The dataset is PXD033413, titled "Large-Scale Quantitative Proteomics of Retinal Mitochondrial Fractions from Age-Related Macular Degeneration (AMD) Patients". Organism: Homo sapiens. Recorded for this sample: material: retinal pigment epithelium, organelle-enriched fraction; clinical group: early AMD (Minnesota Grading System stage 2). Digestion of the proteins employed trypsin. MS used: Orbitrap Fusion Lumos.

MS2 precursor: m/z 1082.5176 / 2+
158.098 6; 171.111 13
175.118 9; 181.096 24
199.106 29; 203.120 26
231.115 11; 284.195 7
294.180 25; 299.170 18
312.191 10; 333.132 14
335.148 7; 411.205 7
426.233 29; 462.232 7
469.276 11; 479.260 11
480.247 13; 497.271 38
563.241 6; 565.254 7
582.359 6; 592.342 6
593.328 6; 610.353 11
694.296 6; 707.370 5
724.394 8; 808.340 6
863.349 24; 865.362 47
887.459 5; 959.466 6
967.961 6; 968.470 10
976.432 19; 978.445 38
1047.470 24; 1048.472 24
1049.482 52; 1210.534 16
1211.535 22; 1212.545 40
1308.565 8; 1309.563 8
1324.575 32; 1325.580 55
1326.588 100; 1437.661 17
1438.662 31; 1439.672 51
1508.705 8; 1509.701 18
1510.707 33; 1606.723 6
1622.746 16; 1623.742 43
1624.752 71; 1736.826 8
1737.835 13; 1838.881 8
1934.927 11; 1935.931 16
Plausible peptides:
  MVPTINAINYALGNE(-18.01)M(+15.99)VC(+57.02)R (confidence 70%)
  another sequence or form (confidence 30%)
Neutral mass: 2163.021 Da
What each peak is: 1324.575 -> y11; 203.120 -> a2; 863.349 -> y7; 1048.472 -> y9 M+1; 1047.470 -> y9; 1211.535 -> y10 M+1; 976.432 -> y8; 1437.661 -> y12; 1210.534 -> y10; 1622.746 -> y14; 231.115 -> b2; 175.118 -> y1; 1508.705 -> y13; 335.148 -> y2; 411.205 -> b4-H2O; 563.241 -> y4-H2O